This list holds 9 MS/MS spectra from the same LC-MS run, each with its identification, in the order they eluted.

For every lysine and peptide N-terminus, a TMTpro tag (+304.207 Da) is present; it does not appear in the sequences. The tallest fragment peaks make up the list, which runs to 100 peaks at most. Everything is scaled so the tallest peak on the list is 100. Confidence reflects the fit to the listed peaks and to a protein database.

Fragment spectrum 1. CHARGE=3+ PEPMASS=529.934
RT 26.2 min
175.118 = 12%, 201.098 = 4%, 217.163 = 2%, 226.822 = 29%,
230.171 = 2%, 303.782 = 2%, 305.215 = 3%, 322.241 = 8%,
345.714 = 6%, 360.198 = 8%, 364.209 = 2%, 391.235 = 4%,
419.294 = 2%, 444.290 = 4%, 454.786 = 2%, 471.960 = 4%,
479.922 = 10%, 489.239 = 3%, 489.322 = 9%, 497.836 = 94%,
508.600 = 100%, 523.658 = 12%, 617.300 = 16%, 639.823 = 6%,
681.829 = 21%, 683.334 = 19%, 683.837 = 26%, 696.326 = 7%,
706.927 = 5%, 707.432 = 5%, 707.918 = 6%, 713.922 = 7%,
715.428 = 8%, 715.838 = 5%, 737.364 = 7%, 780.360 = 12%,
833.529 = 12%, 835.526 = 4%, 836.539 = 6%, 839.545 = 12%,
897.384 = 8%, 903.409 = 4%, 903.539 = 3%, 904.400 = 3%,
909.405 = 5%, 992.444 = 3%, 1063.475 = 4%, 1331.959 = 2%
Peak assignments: 175.12 y1+, 360.20 y3+, 489.24 y4+, 617.30 y6+, 780.36 y7+, 909.41 y8+, 992.44 y9-CH4SO+, 1063.48 y10-CH4SO+, 508.60 parent-CH4SO+++, 305.22 cleaved tag
Ranked matches:
#1 RAM(ox)EYGAENAR, probability 0.90
Formula: C59[13C]7H107N19[15N]2O22S; Measured neutral mass: 1586.780 Da

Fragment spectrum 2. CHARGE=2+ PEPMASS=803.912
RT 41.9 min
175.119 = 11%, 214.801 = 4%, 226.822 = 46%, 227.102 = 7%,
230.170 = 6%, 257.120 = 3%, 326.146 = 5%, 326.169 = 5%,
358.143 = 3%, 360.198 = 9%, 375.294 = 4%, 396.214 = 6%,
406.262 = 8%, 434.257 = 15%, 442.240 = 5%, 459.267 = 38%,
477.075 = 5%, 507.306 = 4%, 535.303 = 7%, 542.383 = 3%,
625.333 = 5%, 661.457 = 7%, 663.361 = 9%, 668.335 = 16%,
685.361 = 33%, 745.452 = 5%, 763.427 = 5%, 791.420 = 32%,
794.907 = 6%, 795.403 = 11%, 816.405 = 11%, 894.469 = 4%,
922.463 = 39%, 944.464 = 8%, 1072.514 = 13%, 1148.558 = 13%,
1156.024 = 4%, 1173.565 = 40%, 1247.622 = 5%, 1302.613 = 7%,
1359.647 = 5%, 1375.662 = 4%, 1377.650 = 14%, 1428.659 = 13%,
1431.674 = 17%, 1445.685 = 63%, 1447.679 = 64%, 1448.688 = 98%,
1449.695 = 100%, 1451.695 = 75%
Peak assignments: 175.12 y1+, 360.20 y3+, 459.27 y4+, 685.36 y6+, 816.41 y7+, 944.46 y8+, 1072.51 y9+, 1173.57 y10+, 434.26 b1+, 535.30 b2+, 663.36 b3+, 791.42 b4+, 922.46 b5+, 1148.56 b7+, 1247.62 b8+, 442.24 y4-NH3+, 668.34 y6-NH3+, 406.26 a1+, 507.31 a2+, 763.43 a4+, 894.47 a5+, 794.91 parent-H2O++, 795.40 parent-NH3++, 326.17 int PEV, 358.14 int MPE
Ranked matches:
#1 ETQQMPEVGQR, probability 0.99
Formula: C60[13C]7H112N18[15N]2O23S; Measured neutral mass: 1605.809 Da

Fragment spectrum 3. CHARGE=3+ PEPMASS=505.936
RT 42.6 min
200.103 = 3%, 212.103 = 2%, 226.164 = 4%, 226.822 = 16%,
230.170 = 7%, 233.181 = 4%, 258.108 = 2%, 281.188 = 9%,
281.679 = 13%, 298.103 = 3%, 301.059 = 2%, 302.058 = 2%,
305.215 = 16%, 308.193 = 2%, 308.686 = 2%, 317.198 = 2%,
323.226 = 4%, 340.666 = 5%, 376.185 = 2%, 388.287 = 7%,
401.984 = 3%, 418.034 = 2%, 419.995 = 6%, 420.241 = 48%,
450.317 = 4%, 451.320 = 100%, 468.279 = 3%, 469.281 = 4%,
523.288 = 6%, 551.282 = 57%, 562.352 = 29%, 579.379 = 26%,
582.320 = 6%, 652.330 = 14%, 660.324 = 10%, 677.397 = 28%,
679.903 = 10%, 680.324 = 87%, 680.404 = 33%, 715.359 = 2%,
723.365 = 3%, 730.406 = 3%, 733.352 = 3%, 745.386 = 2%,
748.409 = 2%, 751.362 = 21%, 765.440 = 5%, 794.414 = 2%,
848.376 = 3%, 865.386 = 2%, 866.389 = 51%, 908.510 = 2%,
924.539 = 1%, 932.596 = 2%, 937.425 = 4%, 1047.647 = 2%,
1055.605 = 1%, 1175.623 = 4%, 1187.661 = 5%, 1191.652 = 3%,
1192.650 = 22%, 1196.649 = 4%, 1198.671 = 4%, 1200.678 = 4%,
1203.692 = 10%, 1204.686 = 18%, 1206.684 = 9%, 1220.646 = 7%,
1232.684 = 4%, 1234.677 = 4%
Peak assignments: 451.32 y1+, 226.16 y1++, 579.38 y2+, 765.44 y4+, 420.24 b1+, 551.28 b2+, 680.32 b3+, 751.36 b4+, 866.39 b5+, 937.43 b6+, 562.35 y2-NH3+, 281.68 y2-NH3++, 317.20 y3-NH3++, 733.35 b4-H2O+, 848.38 b5-H2O+, 523.29 a2+, 652.33 a3+, 723.37 a4+, 200.10 int AQ, 258.11 int ADA, 305.22 cleaved tag
Ranked matches:
#1 DMEADAQK, probability 0.99
Formula: C51[13C]14H108N12[15N]4O22S; Measured neutral mass: 1514.786 Da

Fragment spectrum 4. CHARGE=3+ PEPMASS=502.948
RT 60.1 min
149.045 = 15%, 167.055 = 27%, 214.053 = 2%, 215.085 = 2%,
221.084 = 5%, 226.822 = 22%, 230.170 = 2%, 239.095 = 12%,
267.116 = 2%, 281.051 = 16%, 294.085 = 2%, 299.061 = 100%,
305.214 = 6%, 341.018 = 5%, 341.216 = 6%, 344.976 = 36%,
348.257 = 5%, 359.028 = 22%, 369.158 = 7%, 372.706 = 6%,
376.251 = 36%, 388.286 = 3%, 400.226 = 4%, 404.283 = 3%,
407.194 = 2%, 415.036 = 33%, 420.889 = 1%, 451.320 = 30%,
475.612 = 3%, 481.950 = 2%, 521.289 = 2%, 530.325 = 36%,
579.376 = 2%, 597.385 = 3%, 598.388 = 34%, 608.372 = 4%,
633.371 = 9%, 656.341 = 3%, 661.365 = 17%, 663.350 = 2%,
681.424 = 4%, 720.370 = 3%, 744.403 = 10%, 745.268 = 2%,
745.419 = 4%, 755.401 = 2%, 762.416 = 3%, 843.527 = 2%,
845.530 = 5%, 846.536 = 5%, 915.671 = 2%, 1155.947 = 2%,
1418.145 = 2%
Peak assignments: 451.32 y1+, 598.39 y2+, 745.42 y3+, 376.25 b1+, 530.33 b3+, 661.37 b4+, 762.42 b5+, 681.42 y3-CH4SO+, 744.40 b5-H2O+, 348.26 a1+, 633.37 a4+, 305.21 cleaved tag
Ranked matches:
#1 APGMTM(ox)FK, probability 0.99
Formula: C55[13C]14H113N11[15N]4O17S2; Measured neutral mass: 1505.822 Da

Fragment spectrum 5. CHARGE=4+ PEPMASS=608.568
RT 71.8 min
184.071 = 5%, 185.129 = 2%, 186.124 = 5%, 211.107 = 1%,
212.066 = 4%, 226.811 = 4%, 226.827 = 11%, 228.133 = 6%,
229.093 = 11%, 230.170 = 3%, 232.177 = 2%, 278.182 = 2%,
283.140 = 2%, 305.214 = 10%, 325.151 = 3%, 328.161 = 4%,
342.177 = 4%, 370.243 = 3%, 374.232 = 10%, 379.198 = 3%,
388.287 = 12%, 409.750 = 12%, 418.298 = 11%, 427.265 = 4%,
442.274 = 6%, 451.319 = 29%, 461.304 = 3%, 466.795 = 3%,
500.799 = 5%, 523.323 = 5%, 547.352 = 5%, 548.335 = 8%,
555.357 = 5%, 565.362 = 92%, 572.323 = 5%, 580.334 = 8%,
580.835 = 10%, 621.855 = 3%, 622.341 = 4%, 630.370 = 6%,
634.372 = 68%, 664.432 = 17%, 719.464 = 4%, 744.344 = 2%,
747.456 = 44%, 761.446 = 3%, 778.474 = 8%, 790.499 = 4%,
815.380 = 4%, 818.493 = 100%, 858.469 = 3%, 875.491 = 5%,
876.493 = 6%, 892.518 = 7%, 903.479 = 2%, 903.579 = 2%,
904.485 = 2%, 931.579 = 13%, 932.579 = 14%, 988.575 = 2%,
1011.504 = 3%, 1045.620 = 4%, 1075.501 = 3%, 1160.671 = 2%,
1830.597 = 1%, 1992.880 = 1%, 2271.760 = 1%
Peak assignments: 1075.50 y9+, 442.27 b1+, 555.36 b2+, 278.18 b2++, 370.24 b4++, 427.27 b5++, 500.80 b6++, 622.34 b8++, 744.34 y6-CH4SO+, 815.38 y7-CH4SO+, 1011.50 y9-CH4SO+, 305.21 cleaved tag
Ranked matches:
#1 HILANFENLPVAGEYM(ox)HR, probability 0.90
Formula: C103[13C]7H168N28[15N]2O30S; Measured neutral mass: 2430.243 Da
Apparently also in the isolation window: LTDLAINNVNK (3+), giving 451.32 y1+, 565.36 y2+, 634.37 b3+, 664.43 y3+, 747.46 b4+, 778.47 y4+, 818.49 b5+, 892.52 y5+, 931.58 b6+, 1045.62 b7+

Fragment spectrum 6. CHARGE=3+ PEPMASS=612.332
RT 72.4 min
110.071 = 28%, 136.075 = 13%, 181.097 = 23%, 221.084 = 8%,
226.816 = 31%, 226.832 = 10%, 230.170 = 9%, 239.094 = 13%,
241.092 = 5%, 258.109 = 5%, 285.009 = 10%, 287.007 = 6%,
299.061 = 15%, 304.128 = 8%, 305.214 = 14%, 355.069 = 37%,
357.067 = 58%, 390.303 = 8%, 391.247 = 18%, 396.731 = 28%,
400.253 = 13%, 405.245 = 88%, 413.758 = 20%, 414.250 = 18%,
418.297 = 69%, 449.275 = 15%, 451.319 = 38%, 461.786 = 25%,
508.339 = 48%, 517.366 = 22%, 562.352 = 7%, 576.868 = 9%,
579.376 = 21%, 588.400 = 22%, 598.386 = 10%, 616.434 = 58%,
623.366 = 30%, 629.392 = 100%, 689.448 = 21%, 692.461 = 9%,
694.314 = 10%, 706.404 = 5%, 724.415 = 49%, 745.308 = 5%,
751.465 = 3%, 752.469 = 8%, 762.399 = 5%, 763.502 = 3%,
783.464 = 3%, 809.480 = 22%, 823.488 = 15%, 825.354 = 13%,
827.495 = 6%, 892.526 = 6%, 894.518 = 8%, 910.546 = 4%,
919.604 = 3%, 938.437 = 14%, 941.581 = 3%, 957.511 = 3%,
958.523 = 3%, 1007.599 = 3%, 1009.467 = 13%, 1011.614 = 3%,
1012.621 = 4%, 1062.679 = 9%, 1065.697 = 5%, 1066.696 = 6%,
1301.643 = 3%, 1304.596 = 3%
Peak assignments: 694.31 y5+, 825.35 y6+, 938.44 y7+, 1009.47 y8+, 1304.60 y11+, 418.30 b1+, 689.45 b4+, 413.76 b5++, 449.28 b6++, 390.30 a1+, 110.07 imm(H), 305.21 cleaved tag
Ranked matches:
#1 ILTGHALMFEQDR, probability 0.98
Formula: C75[13C]7H132N20[15N]2O23S; Measured neutral mass: 1833.974 Da

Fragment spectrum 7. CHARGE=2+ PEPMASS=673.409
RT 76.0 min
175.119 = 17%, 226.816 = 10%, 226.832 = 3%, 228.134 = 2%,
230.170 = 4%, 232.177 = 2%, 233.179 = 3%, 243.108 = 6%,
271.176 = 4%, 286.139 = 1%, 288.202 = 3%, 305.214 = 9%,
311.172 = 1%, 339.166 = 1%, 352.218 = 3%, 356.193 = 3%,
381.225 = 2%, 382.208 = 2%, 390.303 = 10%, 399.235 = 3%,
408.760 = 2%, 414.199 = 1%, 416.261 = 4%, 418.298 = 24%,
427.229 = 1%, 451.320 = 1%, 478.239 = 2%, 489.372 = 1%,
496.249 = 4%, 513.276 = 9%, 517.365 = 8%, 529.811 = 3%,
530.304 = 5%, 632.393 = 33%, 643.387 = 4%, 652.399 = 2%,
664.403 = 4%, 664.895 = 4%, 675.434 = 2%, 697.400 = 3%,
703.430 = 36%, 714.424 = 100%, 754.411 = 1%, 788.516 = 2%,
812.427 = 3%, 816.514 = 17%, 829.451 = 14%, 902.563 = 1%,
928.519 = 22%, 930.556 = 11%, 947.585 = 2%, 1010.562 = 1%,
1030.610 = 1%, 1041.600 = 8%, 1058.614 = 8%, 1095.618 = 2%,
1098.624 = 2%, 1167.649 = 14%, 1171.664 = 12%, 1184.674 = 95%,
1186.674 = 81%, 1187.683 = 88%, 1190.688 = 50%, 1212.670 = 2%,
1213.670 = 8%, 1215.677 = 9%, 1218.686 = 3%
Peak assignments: 175.12 y1+, 288.20 y2+, 416.26 y3+, 530.30 y4+, 643.39 y5+, 714.42 y6+, 829.45 y7+, 928.52 y8+, 418.30 b1+, 517.37 b2+, 632.39 b3+, 703.43 b4+, 816.51 b5+, 930.56 b6+, 1058.61 b7+, 271.18 y2-NH3+, 399.24 y3-NH3+, 513.28 y4-NH3+, 697.40 y6-NH3+, 812.43 y7-NH3+, 390.30 a1+, 489.37 a2+, 675.43 a4+, 788.52 a5+, 902.56 a6+, 664.40 parent-H2O++, 664.90 parent-NH3++, 228.13 int IN, 243.11 int NQ, 286.14 int VDA, 356.19 int INQ, 414.20 int DAIN, 427.23 int AINQ, 305.21 cleaved tag
Ranked matches:
#1 LVDAINQLR, probability 0.99
Formula: C53[13C]7H105N15[15N]2O17; Measured neutral mass: 1344.803 Da

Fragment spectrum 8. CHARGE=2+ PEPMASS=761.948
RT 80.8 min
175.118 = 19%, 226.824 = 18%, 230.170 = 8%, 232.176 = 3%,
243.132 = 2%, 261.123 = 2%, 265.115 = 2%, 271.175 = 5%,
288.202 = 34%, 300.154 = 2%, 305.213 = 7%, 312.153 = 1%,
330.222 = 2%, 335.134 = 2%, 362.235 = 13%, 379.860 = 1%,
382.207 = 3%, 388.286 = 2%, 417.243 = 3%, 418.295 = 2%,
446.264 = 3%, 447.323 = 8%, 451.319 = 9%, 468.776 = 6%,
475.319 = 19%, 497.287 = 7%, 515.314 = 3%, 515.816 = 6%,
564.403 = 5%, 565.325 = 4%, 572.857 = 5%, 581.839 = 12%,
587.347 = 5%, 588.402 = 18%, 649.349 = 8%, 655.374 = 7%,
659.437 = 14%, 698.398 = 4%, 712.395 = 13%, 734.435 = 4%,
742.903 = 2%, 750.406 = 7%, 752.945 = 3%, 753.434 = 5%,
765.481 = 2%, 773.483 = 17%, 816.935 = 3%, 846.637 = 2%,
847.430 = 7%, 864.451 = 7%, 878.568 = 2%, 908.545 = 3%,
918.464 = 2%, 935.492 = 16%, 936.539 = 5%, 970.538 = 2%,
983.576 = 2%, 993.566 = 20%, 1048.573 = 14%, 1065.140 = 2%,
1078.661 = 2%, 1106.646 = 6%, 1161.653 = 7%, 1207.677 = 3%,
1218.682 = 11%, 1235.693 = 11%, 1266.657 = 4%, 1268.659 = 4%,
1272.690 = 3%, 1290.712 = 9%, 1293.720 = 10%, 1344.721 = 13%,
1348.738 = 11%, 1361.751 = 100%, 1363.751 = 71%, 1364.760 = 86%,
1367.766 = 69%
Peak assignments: 175.12 y1+, 288.20 y2+, 417.24 y3+, 587.35 y5+, 750.41 y6+, 864.45 y7+, 935.49 y8+, 1048.57 y9+, 1161.65 y10+, 362.24 b1+, 475.32 b2+, 588.40 b3+, 659.44 b4+, 773.48 b5+, 936.54 b6+, 993.57 b7+, 1106.65 b8+, 1235.69 b9+, 271.18 y2-NH3+, 847.43 y7-NH3+, 918.46 y8-NH3+, 447.32 a2+, 908.55 a6+, 752.95 parent-H2O++, 753.43 parent-NH3++, 300.15 int GIE, 335.13 int NYG, 305.21 cleaved tag
Ranked matches:
#1 GILANYGIELR, probability 0.99
Formula: C63[13C]7H116N16[15N]2O19; Measured neutral mass: 1521.881 Da

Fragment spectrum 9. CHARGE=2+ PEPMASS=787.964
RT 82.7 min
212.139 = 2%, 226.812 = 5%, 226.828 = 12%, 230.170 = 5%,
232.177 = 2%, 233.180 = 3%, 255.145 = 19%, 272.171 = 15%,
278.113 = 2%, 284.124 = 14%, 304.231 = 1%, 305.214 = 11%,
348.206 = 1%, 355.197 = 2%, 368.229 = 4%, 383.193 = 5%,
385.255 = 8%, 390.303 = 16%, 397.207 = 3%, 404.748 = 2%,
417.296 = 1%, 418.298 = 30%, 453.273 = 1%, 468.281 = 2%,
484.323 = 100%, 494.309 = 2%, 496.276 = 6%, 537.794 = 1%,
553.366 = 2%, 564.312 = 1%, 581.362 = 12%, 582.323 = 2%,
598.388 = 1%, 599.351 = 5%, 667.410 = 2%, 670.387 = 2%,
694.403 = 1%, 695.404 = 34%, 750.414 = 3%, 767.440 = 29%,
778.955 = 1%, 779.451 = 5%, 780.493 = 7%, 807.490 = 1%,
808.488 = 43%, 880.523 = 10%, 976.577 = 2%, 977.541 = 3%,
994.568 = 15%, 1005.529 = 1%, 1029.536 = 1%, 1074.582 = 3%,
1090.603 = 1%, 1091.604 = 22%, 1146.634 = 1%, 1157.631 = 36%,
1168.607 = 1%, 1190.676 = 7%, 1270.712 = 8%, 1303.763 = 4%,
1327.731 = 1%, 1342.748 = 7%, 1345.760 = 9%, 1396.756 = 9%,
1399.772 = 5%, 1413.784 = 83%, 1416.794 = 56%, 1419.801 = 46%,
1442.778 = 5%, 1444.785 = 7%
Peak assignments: 272.17 y2+, 385.26 y3+, 484.32 y4+, 599.35 y5+, 670.39 y6+, 767.44 y7+, 880.52 y8+, 994.57 y9+, 1157.63 y10+, 418.30 b1+, 581.36 b2+, 695.40 b3+, 808.49 b4+, 976.58 b6+, 1091.60 b7+, 1190.68 b8+, 1303.76 b9+, 255.15 y2-NH3+, 368.23 y3-NH3+, 582.32 y5-NH3+, 750.41 y7-NH3+, 977.54 y9-NH3+, 1074.58 b7-NH3+, 390.30 a1+, 553.37 a2+, 667.41 a3+, 780.49 a4+, 778.96 parent-H2O++, 779.45 parent-NH3++, 278.11 int YN, 284.12 int PAD, 383.19 int PADV, 397.21 int LPAD, 496.28 int PADVL, 305.21 cleaved tag
Ranked matches:
#1 LYNLPADVLPR, probability 0.99
Formula: C67[13C]7H120N16[15N]2O19; Measured neutral mass: 1573.913 Da

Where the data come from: Digestion of the proteins employed trypsin. The data come from Orbitrap Fusion Lumos.